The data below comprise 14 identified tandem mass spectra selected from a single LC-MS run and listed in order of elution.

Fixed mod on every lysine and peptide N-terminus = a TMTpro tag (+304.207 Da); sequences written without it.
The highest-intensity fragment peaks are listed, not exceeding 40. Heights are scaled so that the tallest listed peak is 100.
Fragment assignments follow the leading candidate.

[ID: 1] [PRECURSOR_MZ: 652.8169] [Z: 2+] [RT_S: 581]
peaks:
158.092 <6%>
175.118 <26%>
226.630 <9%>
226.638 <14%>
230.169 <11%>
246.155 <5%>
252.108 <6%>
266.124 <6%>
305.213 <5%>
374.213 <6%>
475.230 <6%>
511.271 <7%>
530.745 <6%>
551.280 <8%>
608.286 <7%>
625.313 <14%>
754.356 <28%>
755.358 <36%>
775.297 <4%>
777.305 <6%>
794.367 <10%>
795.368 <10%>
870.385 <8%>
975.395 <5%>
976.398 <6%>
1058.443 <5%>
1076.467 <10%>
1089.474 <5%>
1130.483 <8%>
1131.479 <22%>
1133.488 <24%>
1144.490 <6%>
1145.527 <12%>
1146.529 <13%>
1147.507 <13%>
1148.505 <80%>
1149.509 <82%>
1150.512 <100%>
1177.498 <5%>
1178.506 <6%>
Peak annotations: 175.118 (y1 +R) | 246.155 (y2 +A) | 374.213 (y3 +Q) | 511.271 (y4 +H) | 625.313 (y5 +N) | 754.356 (y6 +E) | 551.280 (b2 +MD) | 794.367 (b4 +EN) | 158.092 (y1-17) | 608.286 (y5-17) | 305.213 (cleaved tag) | 795.368 (b4 13C)
Proposed peptides:
* MDENHQAR: high
Cleavages seen: 6 of 7
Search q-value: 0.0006
Protein's organism: Mus musculus

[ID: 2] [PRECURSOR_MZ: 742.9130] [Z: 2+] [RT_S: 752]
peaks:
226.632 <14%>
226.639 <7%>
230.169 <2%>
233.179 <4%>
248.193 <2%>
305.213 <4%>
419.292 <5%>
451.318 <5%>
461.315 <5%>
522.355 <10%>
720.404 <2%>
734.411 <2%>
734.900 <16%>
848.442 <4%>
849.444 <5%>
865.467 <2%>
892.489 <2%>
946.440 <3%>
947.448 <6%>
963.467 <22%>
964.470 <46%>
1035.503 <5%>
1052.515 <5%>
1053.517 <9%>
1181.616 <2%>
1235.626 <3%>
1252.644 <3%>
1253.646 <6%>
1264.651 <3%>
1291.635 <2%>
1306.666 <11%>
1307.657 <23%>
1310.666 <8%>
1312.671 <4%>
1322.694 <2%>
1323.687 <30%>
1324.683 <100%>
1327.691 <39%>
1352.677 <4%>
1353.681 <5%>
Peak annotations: 451.318 (y1 +K) | 522.355 (y2 +A) | 461.315 (b1 +R) | 848.442 (b4 +EEE) | 963.467 (b5 +D) | 946.440 (b5-17) | 305.213 (cleaved tag)
Proposed peptides:
* REEEDAK: fairly high
Cleavages seen: 4 of 6
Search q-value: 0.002
Protein's organism: Mus musculus

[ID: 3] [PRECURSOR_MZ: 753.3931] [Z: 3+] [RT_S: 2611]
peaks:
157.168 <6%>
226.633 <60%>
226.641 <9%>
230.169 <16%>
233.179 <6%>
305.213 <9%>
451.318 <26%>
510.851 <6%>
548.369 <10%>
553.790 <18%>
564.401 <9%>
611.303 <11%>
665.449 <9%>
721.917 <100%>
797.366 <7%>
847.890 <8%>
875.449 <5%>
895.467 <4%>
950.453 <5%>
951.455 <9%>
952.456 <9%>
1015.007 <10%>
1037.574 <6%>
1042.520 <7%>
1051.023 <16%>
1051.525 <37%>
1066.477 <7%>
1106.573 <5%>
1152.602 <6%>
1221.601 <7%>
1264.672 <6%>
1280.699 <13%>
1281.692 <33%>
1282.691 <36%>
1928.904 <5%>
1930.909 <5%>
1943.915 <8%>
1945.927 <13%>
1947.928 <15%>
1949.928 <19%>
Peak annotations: 451.318 (y1 +K) | 564.401 (y2 +I) | 665.449 (y3 +T) | 1037.574 (y6 +NEE) | 1152.602 (y7 +D) | 1106.573 (b8) | 553.790 (b8^2+) | 1221.601 (b9 +D) | 611.303 (b9^2+) | 797.366 (b12^2+ +NEE) | 847.890 (b13^2+ +T) | 875.449 (b6-17) | 305.213 (cleaved tag)
Proposed peptides:
* GETSGRVDDNEETIK: fairly high
Cleavages seen: 5 of 14
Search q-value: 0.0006
Protein's organism: Mus musculus

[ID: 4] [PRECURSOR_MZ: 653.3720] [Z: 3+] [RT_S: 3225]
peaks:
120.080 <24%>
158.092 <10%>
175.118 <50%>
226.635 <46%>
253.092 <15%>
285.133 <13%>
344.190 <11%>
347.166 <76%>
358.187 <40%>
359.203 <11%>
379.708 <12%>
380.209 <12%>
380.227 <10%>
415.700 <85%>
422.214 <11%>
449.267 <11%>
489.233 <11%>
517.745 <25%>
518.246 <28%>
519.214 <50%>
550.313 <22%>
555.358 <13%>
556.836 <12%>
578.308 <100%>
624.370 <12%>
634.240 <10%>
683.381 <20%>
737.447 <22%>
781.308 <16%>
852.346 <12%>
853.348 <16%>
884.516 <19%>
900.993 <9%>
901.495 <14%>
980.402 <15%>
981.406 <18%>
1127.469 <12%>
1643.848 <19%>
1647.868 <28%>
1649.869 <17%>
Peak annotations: 175.118 (y1 +R) | 359.203 (y3 +PS) | 683.381 (y6 +PVQ) | 556.836 (b4^2+) | 158.092 (y1-17) | 120.080 (immonium F)
Proposed peptides:
* FKNNYPVQPSR: fairly high
Cleavages seen: 4 of 10
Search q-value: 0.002
Protein's organism: Mus musculus
Likely co-fragmented peptide: SGEHDFGAAFDGDGDR [z=3] - 347.166 (y3) | 449.267 (b2) | 519.214 (y5) | 578.308 (b3) | 634.240 (y6) | 781.308 (y7) | 852.346 (y8) | 980.402 (y10) | 1127.469 (y11)

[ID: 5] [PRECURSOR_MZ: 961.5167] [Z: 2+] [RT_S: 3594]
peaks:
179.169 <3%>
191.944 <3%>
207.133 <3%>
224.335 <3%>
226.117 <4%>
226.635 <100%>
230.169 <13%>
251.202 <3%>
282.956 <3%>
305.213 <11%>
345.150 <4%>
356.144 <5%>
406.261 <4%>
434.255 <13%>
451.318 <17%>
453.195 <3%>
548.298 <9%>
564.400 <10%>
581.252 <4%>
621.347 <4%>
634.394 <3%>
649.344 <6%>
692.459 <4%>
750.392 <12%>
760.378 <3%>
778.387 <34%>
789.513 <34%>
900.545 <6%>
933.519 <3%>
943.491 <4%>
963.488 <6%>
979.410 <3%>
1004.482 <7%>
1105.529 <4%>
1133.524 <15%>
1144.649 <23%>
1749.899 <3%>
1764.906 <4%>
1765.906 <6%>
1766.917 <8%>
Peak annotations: 451.318 (y1 +K) | 564.400 (y2 +L) | 692.459 (y3 +Q) | 789.513 (y4 +P) | 1144.649 (y7 +PEE) | 434.255 (b1 +E) | 548.298 (b2 +N) | 649.344 (b3 +T) | 778.387 (b4 +E) | 1004.482 (b6 +PE) | 1133.524 (b7 +E) | 900.545 (y5-18) | 760.378 (b4-18) | 406.261 (a1) | 621.347 (a3) | 750.392 (a4) | 1105.529 (a7) | 226.117 (int PQ) | 356.144 (int EPE) | 453.195 (int PEEP) | 581.252 (int PEEPQ) | 305.213 (cleaved tag)
Proposed peptides:
* ENTEPEEPQLK: high
Cleavages seen: 9 of 10
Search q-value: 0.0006

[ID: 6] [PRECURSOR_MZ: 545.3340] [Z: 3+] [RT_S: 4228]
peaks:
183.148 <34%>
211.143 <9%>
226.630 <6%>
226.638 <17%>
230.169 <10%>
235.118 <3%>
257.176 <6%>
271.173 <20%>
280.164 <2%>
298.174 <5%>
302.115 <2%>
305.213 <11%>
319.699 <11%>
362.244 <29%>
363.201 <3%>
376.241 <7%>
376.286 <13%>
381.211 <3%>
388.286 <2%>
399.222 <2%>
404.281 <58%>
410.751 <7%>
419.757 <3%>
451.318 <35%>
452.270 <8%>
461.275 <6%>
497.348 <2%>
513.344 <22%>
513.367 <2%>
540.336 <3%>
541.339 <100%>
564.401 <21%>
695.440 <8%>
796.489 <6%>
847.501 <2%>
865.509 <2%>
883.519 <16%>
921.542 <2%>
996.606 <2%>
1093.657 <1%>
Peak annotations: 451.318 (y1 +K) | 564.401 (y2 +I) | 695.440 (y3 +M) | 796.489 (y4 +T) | 883.519 (y5 +S) | 996.606 (y6 +I) | 1093.657 (y7 +P) | 404.281 (b1 +V) | 541.339 (b2 +H) | 271.173 (b2^2+) | 319.699 (b3^2+ +P) | 376.241 (b4^2+ +I) | 419.757 (b5^2+ +S) | 865.509 (y5-18) | 410.751 (b5-18^2+) | 921.542 (b6-18) | 461.275 (b6-18^2+) | 376.286 (a1) | 513.344 (a2) | 183.148 (int PI-28) | 211.143 (int PI) | 235.118 (int HP) | 280.164 (int PIS-18) | 298.174 (int PIS) | 399.222 (int PIST) | 305.213 (cleaved tag)
Proposed peptides:
* VHPISTMIK: high
Cleavages seen: 8 of 8
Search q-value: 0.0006
Protein's organism: Mus musculus

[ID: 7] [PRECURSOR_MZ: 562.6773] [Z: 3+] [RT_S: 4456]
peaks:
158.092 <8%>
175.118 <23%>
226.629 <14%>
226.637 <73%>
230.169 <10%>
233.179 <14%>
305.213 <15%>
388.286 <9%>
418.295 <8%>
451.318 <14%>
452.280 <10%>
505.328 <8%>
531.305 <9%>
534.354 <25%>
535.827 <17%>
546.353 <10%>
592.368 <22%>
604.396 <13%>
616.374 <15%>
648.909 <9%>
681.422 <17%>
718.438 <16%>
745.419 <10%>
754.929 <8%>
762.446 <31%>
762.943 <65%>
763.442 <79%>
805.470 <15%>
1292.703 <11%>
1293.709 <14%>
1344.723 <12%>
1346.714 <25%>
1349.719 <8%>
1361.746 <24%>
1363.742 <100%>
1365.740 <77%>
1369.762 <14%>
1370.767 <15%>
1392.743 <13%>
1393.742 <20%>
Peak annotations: 175.118 (y1 +R) | 616.374 (y5) | 745.419 (y6 +E) | 452.280 (b1 +F) | 535.827 (b4^2+ +GKE) | 592.368 (b5^2+ +L) | 648.909 (b6^2+ +I) | 158.092 (y1-17) | 305.213 (cleaved tag)
Proposed peptides:
* FGKELIQSR: fairly high
Cleavages seen: 6 of 8
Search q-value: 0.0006
Protein's organism: Mus musculus

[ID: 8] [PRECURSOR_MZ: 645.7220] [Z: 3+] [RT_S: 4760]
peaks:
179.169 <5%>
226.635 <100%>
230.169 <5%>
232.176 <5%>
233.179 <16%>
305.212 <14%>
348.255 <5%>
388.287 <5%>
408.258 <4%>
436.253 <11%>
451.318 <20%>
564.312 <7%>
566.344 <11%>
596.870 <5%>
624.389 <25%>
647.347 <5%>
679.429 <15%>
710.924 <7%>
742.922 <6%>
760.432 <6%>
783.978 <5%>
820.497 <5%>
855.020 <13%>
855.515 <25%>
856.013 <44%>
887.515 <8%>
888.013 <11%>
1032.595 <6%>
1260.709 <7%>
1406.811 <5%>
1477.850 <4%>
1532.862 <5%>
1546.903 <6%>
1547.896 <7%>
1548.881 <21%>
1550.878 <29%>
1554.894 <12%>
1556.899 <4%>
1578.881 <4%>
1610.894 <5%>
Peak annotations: 451.318 (y1 +K) | 566.344 (y2 +D) | 679.429 (y3 +L) | 436.253 (b1 +M) | 564.312 (b2 +Q) | 742.922 (b7^2+) | 647.347 (b3-64) | 760.432 (b4-64) | 408.258 (a1) | 624.389 (precursor-64^3+) | 305.212 (cleaved tag)
Proposed peptides:
* MQM[Oxidation]LKLDK: fairly high
Cleavages seen: 5 of 7
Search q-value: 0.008

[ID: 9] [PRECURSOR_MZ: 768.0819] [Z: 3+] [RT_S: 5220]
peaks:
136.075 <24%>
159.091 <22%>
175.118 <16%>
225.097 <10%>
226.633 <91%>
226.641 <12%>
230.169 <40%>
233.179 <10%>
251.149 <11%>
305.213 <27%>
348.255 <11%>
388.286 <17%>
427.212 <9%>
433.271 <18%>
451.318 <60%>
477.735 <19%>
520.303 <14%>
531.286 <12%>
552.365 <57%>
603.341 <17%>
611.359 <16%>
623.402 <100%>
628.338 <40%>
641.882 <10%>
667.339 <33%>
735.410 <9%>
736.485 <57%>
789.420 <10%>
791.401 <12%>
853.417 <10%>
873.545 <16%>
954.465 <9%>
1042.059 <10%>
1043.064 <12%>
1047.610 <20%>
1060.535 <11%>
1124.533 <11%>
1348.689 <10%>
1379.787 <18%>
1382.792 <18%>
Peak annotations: 451.318 (y1 +K) | 552.365 (y2 +T) | 623.402 (y3 +A) | 736.485 (y4 +L) | 873.545 (y5 +H) | 1047.610 (y7 +SS) | 433.271 (b1 +Q) | 520.303 (b2 +S) | 667.339 (b3 +M[Oxidation]) | 853.417 (b4 +W) | 954.465 (b5 +T) | 603.341 (b3-64) | 789.420 (b4-64) | 1124.533 (b7-18) | 225.097 (int SH) | 251.149 (int HL) | 159.091 (immonium W) | 305.213 (cleaved tag)
Proposed peptides:
* QSM[Oxidation]WTSTISSHLATK: high
Cleavages seen: 11 of 14
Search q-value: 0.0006
Protein's organism: Mus musculus

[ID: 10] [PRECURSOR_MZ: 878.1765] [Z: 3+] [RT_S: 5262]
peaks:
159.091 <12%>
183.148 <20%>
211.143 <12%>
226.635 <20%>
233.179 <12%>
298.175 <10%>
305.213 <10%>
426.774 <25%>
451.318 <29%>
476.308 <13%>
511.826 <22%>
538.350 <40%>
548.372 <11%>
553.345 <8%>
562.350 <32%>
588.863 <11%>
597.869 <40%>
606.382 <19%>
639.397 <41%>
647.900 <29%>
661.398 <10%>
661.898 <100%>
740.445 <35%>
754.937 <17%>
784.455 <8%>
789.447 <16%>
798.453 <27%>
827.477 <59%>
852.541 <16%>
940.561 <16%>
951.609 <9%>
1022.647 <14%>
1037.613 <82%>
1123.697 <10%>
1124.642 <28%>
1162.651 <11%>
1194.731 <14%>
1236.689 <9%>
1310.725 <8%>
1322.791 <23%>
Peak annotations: 451.318 (y1 +K) | 538.350 (y2 +S) | 639.397 (y3 +T) | 740.445 (y4 +T) | 827.477 (y5 +S) | 940.561 (y6 +L) | 1037.613 (y7 +P) | 1124.642 (y8 +S) | 1310.725 (y9 +W) | 852.541 (b2 +KD) | 426.774 (b2^2+) | 951.609 (b3 +V) | 476.308 (b3^2+) | 1022.647 (b4 +A) | 511.826 (b4^2+) | 1123.697 (b5 +T) | 562.350 (b5^2+) | 1194.731 (b6 +A) | 597.869 (b6^2+) | 1322.791 (b7 +Q) | 661.898 (b7^2+) | 754.937 (b8^2+ +W) | 798.453 (b9^2+ +S) | 553.345 (b5-18^2+) | 588.863 (b6-18^2+) | 789.447 (b9-18^2+) | 183.148 (int PL-28) | 211.143 (int PL) | 298.175 (int SPL) | 159.091 (immonium W) | 305.213 (cleaved tag)
Proposed peptides:
* KDVATAQWSPLSTTSK: high
Cleavages seen: 14 of 15
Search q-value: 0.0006
Protein's organism: Mus musculus

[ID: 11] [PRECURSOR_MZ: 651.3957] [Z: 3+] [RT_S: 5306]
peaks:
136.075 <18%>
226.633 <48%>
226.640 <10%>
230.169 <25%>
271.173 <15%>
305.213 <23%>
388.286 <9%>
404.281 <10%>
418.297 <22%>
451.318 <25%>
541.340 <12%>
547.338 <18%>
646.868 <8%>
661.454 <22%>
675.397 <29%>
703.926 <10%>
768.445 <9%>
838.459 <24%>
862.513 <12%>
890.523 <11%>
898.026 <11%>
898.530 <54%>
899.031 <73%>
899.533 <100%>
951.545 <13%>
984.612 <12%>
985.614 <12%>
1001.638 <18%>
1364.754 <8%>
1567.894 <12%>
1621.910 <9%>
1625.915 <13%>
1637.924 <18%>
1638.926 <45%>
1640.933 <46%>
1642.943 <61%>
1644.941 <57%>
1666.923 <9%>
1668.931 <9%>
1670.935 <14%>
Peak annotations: 451.318 (y1 +K) | 661.454 (y3 +PL) | 1001.638 (y6 +PSR) | 418.297 (b1 +L) | 547.338 (b2 +E) | 675.397 (b3 +Q) | 838.459 (b4 +Y) | 951.545 (b5 +L) | 984.612 (y6-17) | 136.075 (immonium Y) | 305.213 (cleaved tag) | 985.614 (y6-17 13C)
Proposed peptides:
* LEQYLPSRPLK: high
Cleavages seen: 7 of 10
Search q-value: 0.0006
Protein's organism: Mus musculus

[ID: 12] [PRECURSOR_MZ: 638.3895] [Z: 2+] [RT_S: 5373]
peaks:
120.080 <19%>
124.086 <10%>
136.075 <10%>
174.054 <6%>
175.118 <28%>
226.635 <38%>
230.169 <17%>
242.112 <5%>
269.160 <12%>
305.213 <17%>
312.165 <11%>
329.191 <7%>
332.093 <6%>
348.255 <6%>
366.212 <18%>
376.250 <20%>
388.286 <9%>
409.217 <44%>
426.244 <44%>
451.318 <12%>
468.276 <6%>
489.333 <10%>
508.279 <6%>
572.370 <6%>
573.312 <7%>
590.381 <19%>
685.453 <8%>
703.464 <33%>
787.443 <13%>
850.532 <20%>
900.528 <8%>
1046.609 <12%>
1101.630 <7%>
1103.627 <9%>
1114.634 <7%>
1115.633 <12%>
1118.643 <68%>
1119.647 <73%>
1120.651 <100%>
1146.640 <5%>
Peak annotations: 175.118 (y1 +R) | 329.191 (y3 +PG) | 426.244 (y4 +P) | 573.312 (y5 +F) | 787.443 (y7 +TL) | 900.528 (y8 +I) | 376.250 (b1 +A) | 489.333 (b2 +I) | 590.381 (b3 +T) | 703.464 (b4 +L) | 850.532 (b5 +F) | 312.165 (y3-17) | 409.217 (y4-17) | 572.370 (b3-18) | 685.453 (b4-18) | 348.255 (a1) | 120.080 (immonium F) | 305.213 (cleaved tag)
Proposed peptides:
* AITLFPPGR: high
Cleavages seen: 7 of 8
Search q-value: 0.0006
Protein's organism: Mus musculus

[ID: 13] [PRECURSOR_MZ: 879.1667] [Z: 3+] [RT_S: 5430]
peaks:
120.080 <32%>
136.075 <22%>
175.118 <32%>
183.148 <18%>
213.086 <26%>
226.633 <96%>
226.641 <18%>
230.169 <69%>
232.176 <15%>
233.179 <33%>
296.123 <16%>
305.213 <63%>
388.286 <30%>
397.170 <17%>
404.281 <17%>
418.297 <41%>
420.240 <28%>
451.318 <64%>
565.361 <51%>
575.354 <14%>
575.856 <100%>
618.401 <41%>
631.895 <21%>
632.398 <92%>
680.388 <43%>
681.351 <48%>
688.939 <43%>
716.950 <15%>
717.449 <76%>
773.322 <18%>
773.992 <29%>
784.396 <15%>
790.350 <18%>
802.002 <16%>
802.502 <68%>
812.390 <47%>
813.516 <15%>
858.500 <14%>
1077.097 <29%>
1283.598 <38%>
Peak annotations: 451.318 (y1 +K) | 565.361 (y3 +GG) | 680.388 (y4 +D) | 420.240 (b1 +D) | 681.351 (b3 +FN) | 812.390 (b4 +M) | 784.396 (a4) | 120.080 (immonium F) | 305.213 (cleaved tag)
Proposed peptides:
* DFNMPLTISSLKDGGK: fairly high
Cleavages seen: 6 of 15
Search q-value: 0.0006
Protein's organism: Mus musculus

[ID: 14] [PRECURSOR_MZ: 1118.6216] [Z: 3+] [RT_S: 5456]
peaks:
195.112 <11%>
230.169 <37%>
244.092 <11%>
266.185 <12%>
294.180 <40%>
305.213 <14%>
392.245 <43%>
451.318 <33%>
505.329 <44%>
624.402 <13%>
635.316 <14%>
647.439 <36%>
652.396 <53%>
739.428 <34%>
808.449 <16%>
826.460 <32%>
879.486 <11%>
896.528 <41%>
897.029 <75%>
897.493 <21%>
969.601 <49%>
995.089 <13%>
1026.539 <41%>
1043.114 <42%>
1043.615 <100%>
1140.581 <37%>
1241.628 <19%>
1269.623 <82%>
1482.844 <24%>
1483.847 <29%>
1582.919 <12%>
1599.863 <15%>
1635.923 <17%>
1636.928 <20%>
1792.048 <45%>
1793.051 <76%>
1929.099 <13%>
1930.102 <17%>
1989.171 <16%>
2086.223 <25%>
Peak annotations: 451.318 (y1 +K) | 647.439 (y3 +PV) | 969.601 (y6 +PPQ) | 1482.844 (y10) | 1792.048 (y13 +PLV) | 896.528 (y13^2+) | 1043.114 (y16^2+ +PPV) | 392.245 (b1 +S) | 505.329 (b2 +L) | 652.396 (b3 +F) | 739.428 (b4 +S) | 826.460 (b5 +S) | 897.493 (b6 +A) | 1026.539 (b7 +E) | 1140.581 (b8 +N) | 1269.623 (b9 +E) | 808.449 (b5-18) | 879.486 (b6-18) | 624.402 (a3) | 1241.628 (a9) | 195.112 (int PP) | 244.092 (int EN) | 294.180 (int PPV) | 305.213 (cleaved tag) | 897.029 (y13^2+ 13C) | 1043.615 (y16^2+ 13C) | 1483.847 (y10 13C) | 1793.051 (y13 13C)
Proposed peptides:
* SLFSSAENEPPVPLVGNWRPPQPVK: high
Cleavages seen: 14 of 24
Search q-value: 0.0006
Protein's organism: Mus musculus

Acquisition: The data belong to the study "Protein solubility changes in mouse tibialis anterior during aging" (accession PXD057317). The sample was sourced from Mus musculus. Digest: trypsin. Fragmentation was carried out by HCD, with Orbitrap Exploris 480 as the instrument.